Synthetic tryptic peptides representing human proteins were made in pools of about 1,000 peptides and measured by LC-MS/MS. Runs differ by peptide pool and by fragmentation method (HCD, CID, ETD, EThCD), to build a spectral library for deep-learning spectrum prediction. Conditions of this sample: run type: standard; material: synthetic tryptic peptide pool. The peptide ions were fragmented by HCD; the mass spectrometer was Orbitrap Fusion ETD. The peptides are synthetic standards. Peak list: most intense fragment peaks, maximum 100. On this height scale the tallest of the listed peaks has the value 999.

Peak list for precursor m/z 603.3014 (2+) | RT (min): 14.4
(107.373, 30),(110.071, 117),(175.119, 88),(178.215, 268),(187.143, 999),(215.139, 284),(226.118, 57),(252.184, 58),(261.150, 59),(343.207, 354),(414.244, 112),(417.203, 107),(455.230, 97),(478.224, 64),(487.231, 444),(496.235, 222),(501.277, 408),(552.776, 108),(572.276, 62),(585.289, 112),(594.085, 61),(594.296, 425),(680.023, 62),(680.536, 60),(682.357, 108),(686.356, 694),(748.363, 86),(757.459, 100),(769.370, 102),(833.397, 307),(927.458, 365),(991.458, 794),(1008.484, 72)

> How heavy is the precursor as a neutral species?
Take the m/z, subtract 1.00728, multiply what remains by 2, and you get 1204.588 Da.

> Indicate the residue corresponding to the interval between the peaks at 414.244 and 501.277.
With a residue mass of 87.032, serine (S) matches the gap of 87.033.

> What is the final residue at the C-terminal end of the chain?
The residue is arginine (R).

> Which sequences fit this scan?
TLGTM(ox)GQSAPAR 99%

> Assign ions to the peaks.
| m/z | ion |
|---|---|
| 175.119 | y1 +R |
| 343.207 | y3 +PA |
| 414.244 | y4 +A |
| 501.277 | y5 +S |
| 686.356 | y7 +GQ |
| 833.397 | y8 +M(ox) |
| 417.203 | y8++ |
| 991.458 | y10 +GT |
| 496.235 | y10++ |
| 552.776 | y11++ +L |
| 215.139 | b2 +TL |
| 927.458 | y10-CH4SO |
| 487.231 | y10-H2O++ |
| 187.143 | a2 |
| 594.296 | precursor-H2O++ |